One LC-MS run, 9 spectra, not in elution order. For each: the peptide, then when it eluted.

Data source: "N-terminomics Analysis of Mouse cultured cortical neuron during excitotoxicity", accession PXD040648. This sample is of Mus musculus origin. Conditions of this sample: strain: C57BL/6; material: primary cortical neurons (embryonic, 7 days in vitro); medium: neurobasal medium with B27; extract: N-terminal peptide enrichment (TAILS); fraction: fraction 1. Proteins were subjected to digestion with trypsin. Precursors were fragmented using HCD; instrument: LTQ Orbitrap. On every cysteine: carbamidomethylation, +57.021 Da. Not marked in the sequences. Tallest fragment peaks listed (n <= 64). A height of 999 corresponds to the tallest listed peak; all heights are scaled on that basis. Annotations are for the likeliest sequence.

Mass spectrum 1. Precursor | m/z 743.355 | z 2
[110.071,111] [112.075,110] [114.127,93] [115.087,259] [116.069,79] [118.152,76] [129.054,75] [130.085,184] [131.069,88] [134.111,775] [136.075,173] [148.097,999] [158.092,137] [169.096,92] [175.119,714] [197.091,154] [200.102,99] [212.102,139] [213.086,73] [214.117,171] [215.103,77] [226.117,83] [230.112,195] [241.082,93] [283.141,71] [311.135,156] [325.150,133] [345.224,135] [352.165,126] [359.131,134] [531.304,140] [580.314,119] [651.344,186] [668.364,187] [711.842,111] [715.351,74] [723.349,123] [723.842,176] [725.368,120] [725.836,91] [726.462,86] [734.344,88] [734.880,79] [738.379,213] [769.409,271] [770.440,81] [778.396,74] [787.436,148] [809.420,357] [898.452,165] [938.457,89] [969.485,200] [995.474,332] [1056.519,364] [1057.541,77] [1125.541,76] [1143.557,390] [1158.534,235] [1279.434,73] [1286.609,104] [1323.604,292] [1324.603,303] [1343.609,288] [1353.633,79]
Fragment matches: y1 +R (175.119) | y4 +LYE (580.314) | y5 +A (651.344) | y6 +S (738.379) | y7 +A (809.420) | y8 +E (938.457) | y9 +G (995.474) | y10 +Y (1158.534) | y11 +Q (1286.609) | y12 +G (1343.609) | b2 +[+28.0313]-NG (200.102) | y1-NH3 (158.092) | b3-NH3 (311.135) | a1 (115.087) | precursor-H2O 2+ (734.344) | internal-ASA-H2O (212.102) | internal-ASA (230.112) | Y immonium (136.075)
Candidate: [+28.0313]-NGQYGEASALYER
How sure: probable, 90%
Recorded at 53.1 min

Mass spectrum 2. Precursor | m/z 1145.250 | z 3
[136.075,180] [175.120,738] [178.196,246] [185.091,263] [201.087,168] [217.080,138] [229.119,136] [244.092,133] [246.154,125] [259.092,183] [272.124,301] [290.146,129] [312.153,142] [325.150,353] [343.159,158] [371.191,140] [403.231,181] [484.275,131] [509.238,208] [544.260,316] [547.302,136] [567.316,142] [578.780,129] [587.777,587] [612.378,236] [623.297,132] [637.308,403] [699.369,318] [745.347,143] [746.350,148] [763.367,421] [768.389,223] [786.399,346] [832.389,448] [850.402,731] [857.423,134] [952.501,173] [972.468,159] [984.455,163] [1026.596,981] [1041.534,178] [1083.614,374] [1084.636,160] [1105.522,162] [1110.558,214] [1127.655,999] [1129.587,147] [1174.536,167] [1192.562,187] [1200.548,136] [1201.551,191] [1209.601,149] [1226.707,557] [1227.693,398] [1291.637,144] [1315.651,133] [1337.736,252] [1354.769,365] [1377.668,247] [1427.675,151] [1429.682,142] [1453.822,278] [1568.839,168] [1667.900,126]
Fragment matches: y1 +R (175.120) | y2 +D (290.146) | y3 +L (403.231) | y9 (1026.596) | y10 +T (1127.655) | y11 +V (1226.707) | y12 +Q (1354.769) | y13 +V (1453.822) | y14 +D (1568.839) | b7 (763.367) | b8 +S (850.402) | b11 +PSA (1105.522) | b12 +S (1192.562) | b13 +V (1291.637) | b15 2+ +AE (746.350) | b17 2+ +AT (832.389) | y12-NH3 (1337.736) | b7-CH4SO (699.369) | b7-H2O (745.347) | b8-CH4SO (786.399) | b10-NH3 2+ (509.238) | b11-H2O 2+ (544.260) | b12-H2O (1174.536) | b12-H2O 2+ (587.777) | b13-H2O 2+ (637.308) | internal-SP (185.091) | internal-AE (201.087) | internal-SE (217.080) | internal-LD (229.119) | internal-SPS (272.124) | internal-VAEA (371.191)
Candidate: [+28.0313]-M[+15.9949]K[+28.0313]GSASESPSASVAEATTTDVQVTPTALLQLDR
How sure: probable, 90%
Recorded at 101.6 min

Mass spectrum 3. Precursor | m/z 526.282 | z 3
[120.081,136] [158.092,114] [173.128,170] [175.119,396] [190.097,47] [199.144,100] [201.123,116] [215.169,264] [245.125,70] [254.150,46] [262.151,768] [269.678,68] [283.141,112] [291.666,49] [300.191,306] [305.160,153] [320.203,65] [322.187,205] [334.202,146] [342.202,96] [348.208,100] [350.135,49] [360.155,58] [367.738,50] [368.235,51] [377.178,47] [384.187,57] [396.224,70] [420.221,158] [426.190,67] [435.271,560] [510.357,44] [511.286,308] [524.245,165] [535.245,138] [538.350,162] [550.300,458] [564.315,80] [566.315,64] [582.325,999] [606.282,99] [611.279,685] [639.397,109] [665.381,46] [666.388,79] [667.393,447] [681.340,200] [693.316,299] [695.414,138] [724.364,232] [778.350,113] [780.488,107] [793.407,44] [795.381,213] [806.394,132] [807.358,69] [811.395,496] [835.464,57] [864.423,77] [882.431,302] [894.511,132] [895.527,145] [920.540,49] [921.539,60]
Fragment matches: y1 +R (175.119) | y2 +S (262.151) | y3 +D (377.178) | y4 +F (524.245) | y5 +S (611.279) | y6 +I (724.364) | y7 +S (811.395) | y8 +A (882.431) | b2 +[+28.0313]-VA (199.144) | b3 +T (300.191) | b6 +PGG (511.286) | b7 +A (582.325) | b8 +L (695.414) | y1-NH3 (158.092) | y2-NH3 (245.125) | y3-NH3 (360.155) | y8-H2O (864.423) | y14-NH3 2+ (681.340) | b7-H2O (564.315) | b10-H2O (835.464) | internal-SI-CO (173.128) | internal-SI (201.123) | internal-PGGA (283.141) | internal-SFD (350.135) | internal-PGGAL (396.224) | F immonium (120.081)
Candidate: [+28.0313]-VATPGGALASISFDSR
How sure: probable, 90%
Recorded at 90.2 min

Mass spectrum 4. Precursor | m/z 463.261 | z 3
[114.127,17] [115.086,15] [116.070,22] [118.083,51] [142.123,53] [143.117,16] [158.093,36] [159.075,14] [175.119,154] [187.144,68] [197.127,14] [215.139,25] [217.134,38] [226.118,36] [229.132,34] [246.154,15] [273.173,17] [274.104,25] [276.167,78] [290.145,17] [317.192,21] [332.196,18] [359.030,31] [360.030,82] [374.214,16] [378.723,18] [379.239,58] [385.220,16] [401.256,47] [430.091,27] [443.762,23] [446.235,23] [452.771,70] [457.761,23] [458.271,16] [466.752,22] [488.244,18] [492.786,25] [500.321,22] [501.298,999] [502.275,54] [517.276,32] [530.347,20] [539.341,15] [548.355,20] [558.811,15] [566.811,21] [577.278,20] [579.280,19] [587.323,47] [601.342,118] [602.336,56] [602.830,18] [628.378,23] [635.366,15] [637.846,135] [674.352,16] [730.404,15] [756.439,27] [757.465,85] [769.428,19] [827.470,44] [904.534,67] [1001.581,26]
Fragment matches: y1 +R (175.119) | y2 +A (246.154) | y3 +Q (374.214) | y4 +Q (502.275) | y5 +V (601.342) | y6 +K[+28.0313] (757.465) | y6 2+ (379.239) | y7 +F (904.534) | y7 2+ (452.771) | y8 +P (1001.581) | y8 2+ (501.298) | y9 2+ +D (558.811) | y10 2+ +G (587.323) | y11 2+ +T (637.846) | b2 +IT (215.139) | y1-NH3 (158.093) | y2-NH3 (229.132) | y8-NH3 2+ (492.786) | b2-H2O (197.127) | b7-H2O (769.428) | b7-H2O 2+ (385.220) | a2 (187.144) | internal-TG (159.075) | internal-TGD (274.104) | internal-PFK[+28.0313] (401.256) | internal-PFK[+28.0313]V (500.321) | internal-PFK[+28.0313]VQ (628.378) | internal-PFK[+28.0313]VQQ (756.439)
Candidate: ITGDPFK[+28.0313]VQQAR
How sure: probable, 90%
Recorded at 45.5 min

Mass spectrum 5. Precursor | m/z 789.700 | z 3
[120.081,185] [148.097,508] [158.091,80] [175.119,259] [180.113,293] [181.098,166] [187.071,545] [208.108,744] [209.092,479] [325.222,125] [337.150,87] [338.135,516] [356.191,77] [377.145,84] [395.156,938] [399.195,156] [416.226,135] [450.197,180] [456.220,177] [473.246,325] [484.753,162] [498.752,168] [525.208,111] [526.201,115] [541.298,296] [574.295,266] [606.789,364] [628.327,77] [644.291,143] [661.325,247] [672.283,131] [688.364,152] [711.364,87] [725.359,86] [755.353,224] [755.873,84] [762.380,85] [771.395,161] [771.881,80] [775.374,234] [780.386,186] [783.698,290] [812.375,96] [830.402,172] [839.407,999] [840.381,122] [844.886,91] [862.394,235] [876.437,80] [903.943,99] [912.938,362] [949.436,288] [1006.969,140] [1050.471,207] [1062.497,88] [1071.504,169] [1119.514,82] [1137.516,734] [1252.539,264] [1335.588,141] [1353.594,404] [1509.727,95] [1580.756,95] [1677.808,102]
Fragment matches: y1 +R (175.119) | y4 +PSG (416.226) | y5 +G (473.246) | y6 +T (574.295) | y7 +S (661.325) | y8 +N (775.374) | y9 +S (862.394) | y10 +S (949.436) | y11 +T (1050.471) | y12 +S (1137.516) | y13 +D (1252.539) | y14 +T (1353.594) | y15 +K[+28.0313] (1509.727) | y15 2+ (755.353) | y16 +A (1580.756) | y17 +P (1677.808) | y17 2+ (839.407) | y18 2+ +F (912.938) | y20 2+ +GM (1006.969) | y21 2+ +E (1071.504) | y1-NH3 (158.091) | y4-NH3 (399.195) | y5-NH3 (456.220) | y7-NH3 (644.291) | y12-H2O (1119.514) | y14-H2O (1335.588) | y17-H2O 2+ (830.402) | y18-H2O 2+ (903.943) | y21-H2O 2+ (1062.497) | b2-H2O (208.108) | b2-NH3 (209.092) | b3-H2O (337.150) | b3-NH3 (338.135) | b4-NH3 (395.156) | b5-H2O (525.208) | b5-NH3 (526.201) | b6-H2O (672.283) | b8-H2O (840.381) | b9-H2O 2+ (498.752) | b11-H2O 2+ (606.789) | b16-H2O 2+ (844.886) | precursor-H2O 3+ (783.698) | internal-EG (187.071) | internal-PAK[+28.0313] (325.222) | internal-PAK[+28.0313]TD (541.298) | internal-PAK[+28.0313]TDS (628.327) | F immonium (120.081)
Candidate: QPEGMFPAK[+28.0313]TDSTSSNSTGPSGR
How sure: probable, 90%
Recorded at 42.8 min

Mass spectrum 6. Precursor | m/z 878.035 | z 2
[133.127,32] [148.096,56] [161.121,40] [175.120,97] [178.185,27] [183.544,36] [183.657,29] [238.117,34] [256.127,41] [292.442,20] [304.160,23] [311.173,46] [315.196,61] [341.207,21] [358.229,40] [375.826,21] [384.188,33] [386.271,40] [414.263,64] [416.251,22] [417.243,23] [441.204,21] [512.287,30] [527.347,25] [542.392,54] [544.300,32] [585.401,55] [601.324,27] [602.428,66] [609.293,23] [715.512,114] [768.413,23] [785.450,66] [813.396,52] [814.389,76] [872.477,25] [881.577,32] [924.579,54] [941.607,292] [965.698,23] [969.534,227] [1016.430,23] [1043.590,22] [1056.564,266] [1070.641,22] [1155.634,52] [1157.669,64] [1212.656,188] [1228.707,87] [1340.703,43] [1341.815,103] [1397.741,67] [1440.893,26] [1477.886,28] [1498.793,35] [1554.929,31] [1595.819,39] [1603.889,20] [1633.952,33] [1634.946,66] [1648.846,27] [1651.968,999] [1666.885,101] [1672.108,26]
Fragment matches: y1 +R (175.120) | y5 (602.428) | y6 +I (715.512) | y8 +PE (941.607) | y9 +E (1070.641) | y10 +S (1157.669) | y11 +A (1228.707) | y12 +L (1341.815) | y13 +V (1440.893) | y14 +N (1554.929) | y15 +P (1651.968) | b3 +[+32.0564]-APN (315.196) | b4 +V (414.263) | b5 +L (527.347) | y5-NH3 (585.401) | y8-NH3 (924.579) | y15-H2O (1633.952) | y15-NH3 (1634.946) | a4 (386.271) | internal-PNV (311.173)
Candidate: [+32.0564]-APNVLASEPEIPK[+32.0564]GIR
How sure: probable, 90%
Recorded at 71.2 min

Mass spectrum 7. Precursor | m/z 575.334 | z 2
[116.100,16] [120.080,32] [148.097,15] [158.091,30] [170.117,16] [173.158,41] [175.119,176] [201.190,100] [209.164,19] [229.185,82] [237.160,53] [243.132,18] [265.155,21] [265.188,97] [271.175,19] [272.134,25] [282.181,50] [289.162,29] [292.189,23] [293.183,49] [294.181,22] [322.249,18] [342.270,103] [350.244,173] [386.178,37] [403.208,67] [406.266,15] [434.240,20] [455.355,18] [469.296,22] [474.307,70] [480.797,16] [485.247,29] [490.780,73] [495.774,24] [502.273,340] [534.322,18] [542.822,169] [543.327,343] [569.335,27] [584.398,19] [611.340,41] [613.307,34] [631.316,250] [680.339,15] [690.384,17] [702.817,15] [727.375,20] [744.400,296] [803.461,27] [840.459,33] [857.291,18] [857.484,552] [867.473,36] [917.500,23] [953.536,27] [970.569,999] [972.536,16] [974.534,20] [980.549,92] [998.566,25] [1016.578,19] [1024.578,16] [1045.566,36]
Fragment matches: y1 +R (175.119) | y2 +N (289.162) | y3 +N (403.208) | y4 +V (502.273) | y5 +E (631.316) | y6 +L (744.400) | y7 +L (857.484) | y8 +I (970.569) | b2 +[+32.0564]-M[+15.9949]I (293.183) | b3 +L (406.266) | y1-NH3 (158.091) | y2-NH3 (272.134) | y3-NH3 (386.178) | y4-NH3 (485.247) | y5-H2O (613.307) | y6-NH3 (727.375) | y7-NH3 (840.459) | y8-NH3 (953.536) | b2-CH4SO (229.185) | b3-CH4SO (342.270) | b4-CH4SO (455.355) | b5-CH4SO (584.398) | a2 (265.188) | internal-LE (243.132)
Candidate: [+32.0564]-M[+15.9949]ILLEVNNR
How sure: probable, 90%
Recorded at 61.7 min

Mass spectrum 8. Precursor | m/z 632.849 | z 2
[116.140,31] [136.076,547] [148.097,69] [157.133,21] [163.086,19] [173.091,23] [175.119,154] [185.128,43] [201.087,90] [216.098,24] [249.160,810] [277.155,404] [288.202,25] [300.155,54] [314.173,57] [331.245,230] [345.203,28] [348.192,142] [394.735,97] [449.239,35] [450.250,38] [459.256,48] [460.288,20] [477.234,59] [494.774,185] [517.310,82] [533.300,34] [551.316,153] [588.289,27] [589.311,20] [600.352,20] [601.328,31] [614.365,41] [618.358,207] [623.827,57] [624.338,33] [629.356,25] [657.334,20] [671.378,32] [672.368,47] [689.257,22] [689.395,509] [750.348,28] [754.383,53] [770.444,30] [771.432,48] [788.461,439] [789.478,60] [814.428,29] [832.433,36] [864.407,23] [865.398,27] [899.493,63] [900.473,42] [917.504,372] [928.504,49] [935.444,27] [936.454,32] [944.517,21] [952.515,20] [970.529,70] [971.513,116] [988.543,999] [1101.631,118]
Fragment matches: y1 +R (175.119) | y2 +K[+28.0313] (331.245) | y3 +E (460.288) | y4 +G (517.310) | y5 +T (618.358) | y6 +A (689.395) | y6 2+ (345.203) | y7 +V (788.461) | y7 2+ (394.735) | y8 +E (917.504) | y8 2+ (459.256) | y9 +A (988.543) | y9 2+ (494.774) | y10 +L (1101.631) | y10 2+ (551.316) | b2 +YL (277.155) | b3 +A (348.192) | b4 +E (477.234) | y5-H2O (600.352) | y5-NH3 (601.328) | y6-H2O (671.378) | y6-NH3 (672.368) | y7-NH3 (771.432) | y8-H2O (899.493) | y8-NH3 (900.473) | y8-H2O 2+ (450.250) | y9-H2O (970.529) | y9-NH3 (971.513) | a2 (249.160) | a4 (449.239) | precursor-NH3 2+ (624.338) | internal-LA-CO (157.133) | internal-AT (173.091) | internal-LA (185.128) | internal-AE (201.087) | internal-AEV (300.155) | internal-LAE (314.173) | Y immonium (136.076)
Candidate: YLAEVATGEK[+28.0313]R
How sure: probable, 90%
Recorded at 34.9 min

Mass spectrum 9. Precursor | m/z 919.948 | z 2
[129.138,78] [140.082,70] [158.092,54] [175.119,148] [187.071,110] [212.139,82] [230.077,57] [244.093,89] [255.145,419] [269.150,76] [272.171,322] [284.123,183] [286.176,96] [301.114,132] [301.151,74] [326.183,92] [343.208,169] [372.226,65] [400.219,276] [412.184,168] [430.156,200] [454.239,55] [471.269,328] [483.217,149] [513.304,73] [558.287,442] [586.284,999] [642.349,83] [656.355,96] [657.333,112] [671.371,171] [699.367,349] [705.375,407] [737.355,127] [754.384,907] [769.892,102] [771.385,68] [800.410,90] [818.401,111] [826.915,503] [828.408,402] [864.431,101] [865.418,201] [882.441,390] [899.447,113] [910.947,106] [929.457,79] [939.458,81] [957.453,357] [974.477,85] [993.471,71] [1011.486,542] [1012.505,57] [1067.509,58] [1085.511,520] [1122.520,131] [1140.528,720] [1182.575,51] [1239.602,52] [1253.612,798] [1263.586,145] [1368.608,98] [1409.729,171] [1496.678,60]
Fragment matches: y1 +R (175.119) | y2 +P (272.171) | y3 +A (343.208) | y4 +Q (471.269) | y6 +GE (657.333) | y7 +P (754.384) | y8 +Q (882.441) | y9 +E (1011.486) | y10 +E (1140.528) | y11 +L (1253.612) | y12 +K[+28.0313] (1409.729) | y12 2+ (705.375) | y13 2+ +E (769.892) | y14 2+ +N (826.915) | b2 +AD (187.071) | b3 +N (301.114) | b4 +E (430.156) | b5 +K[+28.0313] (586.284) | b6 +L (699.367) | b7 +E (828.408) | b8 +E (957.453) | b9 +Q (1085.511) | b10 +P (1182.575) | b13 +GEQ (1496.678) | y1-NH3 (158.092) | y2-NH3 (255.145) | y3-NH3 (326.183) | y4-NH3 (454.239) | y7-NH3 (737.355) | y8-H2O (864.431) | y8-NH3 (865.418) | y9-H2O (993.471) | y10-H2O (1122.520) | y14-NH3 2+ (818.401) | b9-H2O (1067.509) | a5 (558.287) | a6 (671.371) | a7 (800.410) | a8 (929.457) | precursor-H2O 2+ (910.947) | internal-DN (230.077) | internal-NE (244.093) | internal-PGE (284.123) | internal-EK[+28.0313] (286.176) | internal-NEK[+28.0313] (400.219) | internal-EQPG (412.184) | internal-PGEQA (483.217) | internal-NEK[+28.0313]L (513.304)
Candidate: ADNEK[+28.0313]LEEQPGEQAPR
How sure: probable, 90%
Recorded at 32.7 min